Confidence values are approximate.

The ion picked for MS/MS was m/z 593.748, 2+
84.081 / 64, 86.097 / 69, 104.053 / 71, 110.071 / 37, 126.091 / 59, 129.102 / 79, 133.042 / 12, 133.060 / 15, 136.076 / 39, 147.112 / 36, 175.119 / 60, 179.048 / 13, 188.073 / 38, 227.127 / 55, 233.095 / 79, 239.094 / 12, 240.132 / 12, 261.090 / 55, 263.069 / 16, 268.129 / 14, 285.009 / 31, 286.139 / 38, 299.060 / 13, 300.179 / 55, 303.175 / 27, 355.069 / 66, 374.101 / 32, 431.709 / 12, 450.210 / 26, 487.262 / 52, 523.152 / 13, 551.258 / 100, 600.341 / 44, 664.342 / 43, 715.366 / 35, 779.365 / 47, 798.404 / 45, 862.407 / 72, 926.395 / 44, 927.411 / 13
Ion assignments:
- y1, 175.119
- y2, 303.175
- y3, 450.210
- y4, 551.258
- y5, 664.342
- y6, 779.365
- y7, 926.395
- b2, 261.090
- b4, 523.152
- y4-CH4SO, 487.262
- y5-CH4SO, 600.341
- y6-CH4SO, 715.366
- y7-CH4SO, 862.407
- a2, 233.095
- L/I immonium, 86.097
- M immonium, 104.053
Peptide: MEM[Oxidation]DLTM[Oxidation]QR
ID confidence: 99%
Alternatives: none
Mods: oxidation on M3 and oxidation on M7
Calculated monoisotopic mass: 1185.4828 Da
Cleavages seen: 7 of 8
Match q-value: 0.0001
Protein's organism: Mus musculus
Measured neutral mass: 1185.481 Da
Residues whose order the peaks leave open: M1-E2

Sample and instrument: Derived from Mus musculus. The study asks how the histone methyltransferase DOT1L promotes transcription of pericentromeric major satellite repeats in mouse embryonic stem cells and embryos. A co-immunoprecipitation of HA-tagged DOT1L from embryonic stem cells was analysed by mass spectrometry to identify interacting proteins such as the chromatin remodeler SMARCA5. Experimental condition: material: embryonic stem cells. Protease used: trypsin. Analysis was carried out on Q Exactive Plus.